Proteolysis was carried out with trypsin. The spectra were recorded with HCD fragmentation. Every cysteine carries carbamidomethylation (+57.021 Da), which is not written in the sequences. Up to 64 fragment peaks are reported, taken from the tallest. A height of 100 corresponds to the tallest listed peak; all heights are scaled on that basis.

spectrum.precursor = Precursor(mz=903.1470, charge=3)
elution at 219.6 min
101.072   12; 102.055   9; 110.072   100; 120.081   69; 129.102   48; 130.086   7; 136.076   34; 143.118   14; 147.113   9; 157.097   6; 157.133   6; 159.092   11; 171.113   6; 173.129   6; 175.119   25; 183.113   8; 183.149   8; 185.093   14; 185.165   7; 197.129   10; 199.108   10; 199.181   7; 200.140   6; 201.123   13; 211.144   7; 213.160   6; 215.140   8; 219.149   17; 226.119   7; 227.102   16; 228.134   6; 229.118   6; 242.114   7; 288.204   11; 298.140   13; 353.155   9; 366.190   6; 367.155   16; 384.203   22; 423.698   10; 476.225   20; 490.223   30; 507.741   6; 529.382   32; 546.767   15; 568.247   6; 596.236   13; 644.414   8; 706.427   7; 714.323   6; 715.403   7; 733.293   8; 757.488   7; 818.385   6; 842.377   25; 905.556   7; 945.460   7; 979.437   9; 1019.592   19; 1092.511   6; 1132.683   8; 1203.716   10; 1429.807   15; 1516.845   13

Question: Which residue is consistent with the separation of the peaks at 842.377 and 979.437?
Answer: Subtraction gives 137.060, which matches the residue mass of histidine (H) (137.059).

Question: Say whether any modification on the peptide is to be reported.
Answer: Negative.

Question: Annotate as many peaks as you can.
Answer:
175.119 y1
288.204 y2
529.382 y4
644.414 y5
757.488 y6
1019.592 y8
1132.683 y9
1203.716 y10
1429.807 y12
715.403 y12^2
1516.845 y13
384.203 b3
714.323 b6
842.377 b7
979.437 b8
490.223 b8^2
1092.511 b9
546.767 b9^2
366.190 b3-H2O
219.149 a2
157.097 int. SP-CO
185.093 int. SP
185.165 int. LV-CO
199.108 int. PE-CO
201.123 int. LD-CO
213.160 int. LV
227.102 int. PE
229.118 int. LD
298.140 int. PEA
101.072 Q immonium
102.055 E immonium
110.072 H immonium
120.081 F immonium

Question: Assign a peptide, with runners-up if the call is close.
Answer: {"FVHSENQHLVSPEALDFLDKLLR": "confident"}

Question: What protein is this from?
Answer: Casein kinase II subunit alpha (CSNK2A1, P68400), residues 284 to 306 (not unique: other genes encoding it, 1).

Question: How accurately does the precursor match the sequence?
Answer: Referenced to the computed m/z of 903.1449, the error is +2.3 ppm.